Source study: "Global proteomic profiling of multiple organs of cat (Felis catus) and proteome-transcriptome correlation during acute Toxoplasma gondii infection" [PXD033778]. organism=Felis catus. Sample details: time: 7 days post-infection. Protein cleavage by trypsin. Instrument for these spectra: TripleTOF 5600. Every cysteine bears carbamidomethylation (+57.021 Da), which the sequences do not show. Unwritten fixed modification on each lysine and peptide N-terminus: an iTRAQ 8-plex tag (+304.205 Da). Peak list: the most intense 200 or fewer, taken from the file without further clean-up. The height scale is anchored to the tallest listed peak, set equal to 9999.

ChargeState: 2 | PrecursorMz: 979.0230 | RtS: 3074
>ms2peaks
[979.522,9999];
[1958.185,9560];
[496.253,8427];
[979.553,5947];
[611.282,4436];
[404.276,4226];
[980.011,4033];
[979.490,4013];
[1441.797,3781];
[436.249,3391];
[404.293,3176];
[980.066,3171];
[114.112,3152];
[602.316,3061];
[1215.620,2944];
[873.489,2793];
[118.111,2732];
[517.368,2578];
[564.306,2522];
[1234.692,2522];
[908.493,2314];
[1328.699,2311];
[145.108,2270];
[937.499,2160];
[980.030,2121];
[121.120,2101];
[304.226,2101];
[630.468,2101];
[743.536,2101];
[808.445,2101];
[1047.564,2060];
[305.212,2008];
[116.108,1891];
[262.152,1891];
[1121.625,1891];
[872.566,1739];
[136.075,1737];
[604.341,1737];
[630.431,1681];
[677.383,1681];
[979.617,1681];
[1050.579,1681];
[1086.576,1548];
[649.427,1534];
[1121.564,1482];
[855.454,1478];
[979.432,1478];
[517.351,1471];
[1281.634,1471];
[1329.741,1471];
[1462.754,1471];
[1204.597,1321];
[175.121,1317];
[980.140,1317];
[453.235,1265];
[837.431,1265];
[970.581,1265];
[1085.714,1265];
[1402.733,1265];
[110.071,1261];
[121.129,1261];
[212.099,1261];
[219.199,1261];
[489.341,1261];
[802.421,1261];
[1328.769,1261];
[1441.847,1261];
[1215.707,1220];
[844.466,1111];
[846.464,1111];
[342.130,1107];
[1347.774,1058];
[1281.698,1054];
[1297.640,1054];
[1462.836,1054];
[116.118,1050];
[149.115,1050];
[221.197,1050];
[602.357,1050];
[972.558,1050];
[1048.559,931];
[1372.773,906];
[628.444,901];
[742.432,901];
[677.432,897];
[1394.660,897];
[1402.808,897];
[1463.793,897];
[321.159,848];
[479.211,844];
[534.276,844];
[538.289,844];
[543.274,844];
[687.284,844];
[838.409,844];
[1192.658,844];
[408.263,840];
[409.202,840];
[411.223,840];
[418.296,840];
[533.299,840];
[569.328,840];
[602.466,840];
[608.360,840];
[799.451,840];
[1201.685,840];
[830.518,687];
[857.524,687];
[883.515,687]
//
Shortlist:
  MQLMELAILNGTYR | 99%
Calculated monoisotopic mass: 1956.0479 Da
Error: -8.4 ppm
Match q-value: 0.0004
Measured neutral mass: 1956.031 Da
Order not shown by the fragments: G11-Y13
Annotation:
- y1, 175.12
- y4, 496.25
- b1, 436.25
- b2, 564.31
- b3, 677.38
- b4, 808.45
- b5, 937.50
- b6, 1050.58
- b7, 1121.63
- b8, 1234.69
- b9, 1347.77
- y2-NH3, 321.16
- b9-H2O, 1329.74
- a1, 408.26
- imm Y, 136.08
- tag ion, 305.21
- reporter, 114.11
- reporter, 116.11
- reporter, 116.12
- reporter, 118.11
- reporter, 121.12